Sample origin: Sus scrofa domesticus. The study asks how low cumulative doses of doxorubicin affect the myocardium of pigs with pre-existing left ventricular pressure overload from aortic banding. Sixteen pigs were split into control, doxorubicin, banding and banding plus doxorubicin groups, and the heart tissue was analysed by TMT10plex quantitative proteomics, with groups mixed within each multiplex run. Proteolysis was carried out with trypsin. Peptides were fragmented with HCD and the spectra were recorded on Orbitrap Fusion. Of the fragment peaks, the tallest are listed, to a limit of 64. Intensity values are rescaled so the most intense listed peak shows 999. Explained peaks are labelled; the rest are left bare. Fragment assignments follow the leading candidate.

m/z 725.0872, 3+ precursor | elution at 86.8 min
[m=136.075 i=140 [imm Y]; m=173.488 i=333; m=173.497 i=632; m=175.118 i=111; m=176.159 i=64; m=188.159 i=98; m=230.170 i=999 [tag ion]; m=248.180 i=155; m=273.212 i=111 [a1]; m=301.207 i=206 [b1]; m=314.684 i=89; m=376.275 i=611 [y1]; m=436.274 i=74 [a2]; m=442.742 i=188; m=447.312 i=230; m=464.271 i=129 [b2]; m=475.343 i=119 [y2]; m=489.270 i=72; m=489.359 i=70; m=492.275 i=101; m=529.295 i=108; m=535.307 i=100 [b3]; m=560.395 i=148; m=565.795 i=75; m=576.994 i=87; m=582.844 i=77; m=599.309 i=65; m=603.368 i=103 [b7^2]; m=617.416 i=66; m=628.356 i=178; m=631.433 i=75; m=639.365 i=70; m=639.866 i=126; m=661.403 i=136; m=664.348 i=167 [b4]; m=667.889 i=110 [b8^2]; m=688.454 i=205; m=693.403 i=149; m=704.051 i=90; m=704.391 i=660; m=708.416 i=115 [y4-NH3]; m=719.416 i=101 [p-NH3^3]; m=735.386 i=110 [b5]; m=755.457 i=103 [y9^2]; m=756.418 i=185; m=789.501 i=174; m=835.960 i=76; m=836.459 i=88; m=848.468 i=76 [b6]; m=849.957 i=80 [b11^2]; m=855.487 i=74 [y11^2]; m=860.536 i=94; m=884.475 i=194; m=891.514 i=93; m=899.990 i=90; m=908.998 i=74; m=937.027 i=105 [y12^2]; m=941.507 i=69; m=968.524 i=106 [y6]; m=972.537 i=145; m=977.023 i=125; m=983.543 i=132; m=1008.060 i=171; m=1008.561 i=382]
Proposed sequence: [TMT6plex]-AYAEALK[TMT6plex]ENSYVK[TMT6plex], 0.99
Mods: a TMT 6/10/11-plex tag on the N-terminus, a TMT 6/10/11-plex tag on K7 and a TMT 6/10/11-plex tag on K13 | Theoretical neutral mass: 2172.2399 Da | Precursor mass error: -0.1 ppm | Explained intensity: 36% | Backbone bonds with an ion: 10 of 12 | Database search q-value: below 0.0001 | Stretches of unproven order: N9-Y11